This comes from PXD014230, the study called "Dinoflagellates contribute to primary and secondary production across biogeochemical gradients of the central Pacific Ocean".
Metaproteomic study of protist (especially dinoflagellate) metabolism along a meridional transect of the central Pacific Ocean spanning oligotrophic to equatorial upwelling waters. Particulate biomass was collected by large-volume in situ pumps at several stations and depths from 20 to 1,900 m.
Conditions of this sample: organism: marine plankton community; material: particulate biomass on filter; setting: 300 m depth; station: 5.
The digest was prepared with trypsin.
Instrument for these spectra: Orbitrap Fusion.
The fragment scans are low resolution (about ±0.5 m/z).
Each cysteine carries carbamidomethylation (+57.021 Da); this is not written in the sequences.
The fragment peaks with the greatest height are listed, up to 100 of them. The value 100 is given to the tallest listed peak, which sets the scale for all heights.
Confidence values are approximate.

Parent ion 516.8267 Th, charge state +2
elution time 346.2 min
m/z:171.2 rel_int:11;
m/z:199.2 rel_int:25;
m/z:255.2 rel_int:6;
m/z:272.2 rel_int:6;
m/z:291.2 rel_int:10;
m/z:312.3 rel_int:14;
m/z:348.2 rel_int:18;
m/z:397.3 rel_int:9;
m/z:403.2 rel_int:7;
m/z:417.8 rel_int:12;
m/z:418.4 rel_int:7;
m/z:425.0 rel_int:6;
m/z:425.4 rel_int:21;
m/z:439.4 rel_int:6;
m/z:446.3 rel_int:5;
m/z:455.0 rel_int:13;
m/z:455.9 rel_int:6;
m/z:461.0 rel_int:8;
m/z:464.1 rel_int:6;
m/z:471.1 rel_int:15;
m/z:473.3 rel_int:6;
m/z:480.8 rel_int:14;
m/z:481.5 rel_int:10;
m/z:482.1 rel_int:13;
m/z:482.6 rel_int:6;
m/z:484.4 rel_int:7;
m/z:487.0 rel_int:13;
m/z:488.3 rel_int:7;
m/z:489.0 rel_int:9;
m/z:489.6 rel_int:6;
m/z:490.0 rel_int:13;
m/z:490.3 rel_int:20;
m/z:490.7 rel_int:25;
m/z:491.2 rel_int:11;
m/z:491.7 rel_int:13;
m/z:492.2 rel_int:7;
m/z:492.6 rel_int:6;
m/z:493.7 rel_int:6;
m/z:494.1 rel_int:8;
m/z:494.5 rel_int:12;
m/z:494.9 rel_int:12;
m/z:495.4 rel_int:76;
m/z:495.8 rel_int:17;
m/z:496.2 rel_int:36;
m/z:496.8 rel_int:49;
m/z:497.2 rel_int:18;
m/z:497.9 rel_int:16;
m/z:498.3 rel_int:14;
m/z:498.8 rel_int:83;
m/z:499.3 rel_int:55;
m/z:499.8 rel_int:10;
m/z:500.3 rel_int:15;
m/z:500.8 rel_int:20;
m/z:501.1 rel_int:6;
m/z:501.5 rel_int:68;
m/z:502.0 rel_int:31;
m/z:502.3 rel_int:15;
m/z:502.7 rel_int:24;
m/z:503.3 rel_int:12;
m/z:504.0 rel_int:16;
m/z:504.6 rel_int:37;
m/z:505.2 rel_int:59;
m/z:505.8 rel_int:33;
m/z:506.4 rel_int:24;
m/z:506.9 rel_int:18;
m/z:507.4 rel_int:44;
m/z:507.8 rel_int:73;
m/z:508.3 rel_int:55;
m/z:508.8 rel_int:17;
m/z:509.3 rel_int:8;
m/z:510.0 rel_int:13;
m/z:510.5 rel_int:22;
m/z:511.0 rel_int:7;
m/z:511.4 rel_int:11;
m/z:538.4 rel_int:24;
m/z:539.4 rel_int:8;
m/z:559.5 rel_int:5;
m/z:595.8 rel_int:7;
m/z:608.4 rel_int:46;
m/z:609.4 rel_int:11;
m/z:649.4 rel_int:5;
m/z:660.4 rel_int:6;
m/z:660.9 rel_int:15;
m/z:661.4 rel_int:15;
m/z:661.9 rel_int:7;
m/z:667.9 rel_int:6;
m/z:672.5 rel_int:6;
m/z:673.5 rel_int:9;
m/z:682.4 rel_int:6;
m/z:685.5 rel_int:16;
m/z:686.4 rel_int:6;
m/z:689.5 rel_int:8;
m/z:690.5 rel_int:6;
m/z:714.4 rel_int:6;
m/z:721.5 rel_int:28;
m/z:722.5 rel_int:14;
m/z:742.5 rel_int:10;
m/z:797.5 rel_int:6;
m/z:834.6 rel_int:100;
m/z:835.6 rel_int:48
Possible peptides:
1. VVILLFGSGK, 0.50
2. VVLLLFGSGK, 0.50
Observed mass: 1031.639 Da
Marked peaks, assuming the first: 834.6 [y8]; 495.4 [y5]; 507.8 [precursor-H2O(2+)]; 835.6 [y8 isotope]; 608.4 [y6]; 721.5 [y7]; 199.2 [b2]; 538.4 [b5]; 425.4 [b4]; 348.2 [y4]; 685.5 [b6]; 722.5 [y7 isotope]; 312.3 [b3]; 417.8 [y8(2+)]; 609.4 [y6 isotope]; 171.2 [a2]; 742.5 [b7]; 291.2 [y3]; 397.3 [a4]; 539.4 [b5 isotope]; 686.4 [b6 isotope]